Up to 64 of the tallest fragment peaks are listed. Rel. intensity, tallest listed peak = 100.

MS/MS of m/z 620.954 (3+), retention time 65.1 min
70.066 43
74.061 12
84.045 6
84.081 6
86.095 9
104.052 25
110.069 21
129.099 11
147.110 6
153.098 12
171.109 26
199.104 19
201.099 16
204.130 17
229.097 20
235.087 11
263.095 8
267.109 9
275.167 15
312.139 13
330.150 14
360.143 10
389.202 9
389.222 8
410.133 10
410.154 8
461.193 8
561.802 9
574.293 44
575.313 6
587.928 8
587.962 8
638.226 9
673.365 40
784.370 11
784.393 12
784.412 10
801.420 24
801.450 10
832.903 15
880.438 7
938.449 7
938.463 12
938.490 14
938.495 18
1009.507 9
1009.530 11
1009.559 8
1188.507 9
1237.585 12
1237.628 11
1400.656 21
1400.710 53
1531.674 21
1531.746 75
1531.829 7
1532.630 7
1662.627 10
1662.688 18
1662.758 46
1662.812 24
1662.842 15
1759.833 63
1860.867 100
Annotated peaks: {"147.11": "y(1) +K", "74.06": "y(1)++", "204.13": "y(2) +G", "275.17": "y(3) +A", "389.22": "y(4) +N", "574.29": "y(6) +GQ", "673.37": "y(7) +V", "801.42": "y(8) +Q", "938.49": "y(9) +H", "1009.51": "y(10) +A", "561.80": "y(11)++ +I", "1237.63": "y(12) +D", "1400.71": "y(13) +Y", "1531.75": "y(14) +M", "1662.76": "y(15) +M", "1759.83": "y(16) +P", "880.44": "y(16)++", "199.10": "b(2) +TP", "330.15": "b(3) +M", "461.19": "b(4) +M", "1188.51": "b(10)", "129.10": "y(1)-H2O", "784.39": "y(8)-NH3", "312.14": "b(3)-H2O", "171.11": "a(2)", "1860.87": "parent", "229.10": "int(PM)", "360.14": "int(PMM)", "410.13": "int(MYD)", "638.23": "int(PMMYD)", "70.07": "imm. P", "84.05": "imm. Q-NH3", "84.08": "imm. K-NH3", "86.10": "imm. L/I", "104.05": "imm. M", "110.07": "imm. H"}
Best match: TPMMYDIAHQVGQNAGK
Assignment confidence: 99%
Modified residues: none
Elemental formula: C79H125N23O25S2
Theoretical neutral mass: 1859.8658 Da
Matched intensity: 71%
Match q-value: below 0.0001
Protein: diacetyl reductase [(S)-acetoin forming] (Lreu_1449, A5VLH1)
Location: 188-204
Species: Limosilactobacillus reuteri
Neutral mass: 1859.840 Da
Stretches of unproven order: G12-Q13

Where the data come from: The study characterizes membrane vesicles shed by Lactobacillus species and compares the protein content of purified vesicles with that of the producing cell pellets. Vesicles and pellets were harvested at 60 h from anaerobic MRS cultures in biological triplicate and analysed by shotgun proteomics. Experimental condition: organism: Lactobacillus reuteri; strain: ATCC 23272; material: cell pellet; time: 60 h growth; medium: MRS broth, anaerobic. Digestion was done with trypsin. MS/MS acquired on TripleTOF 5600.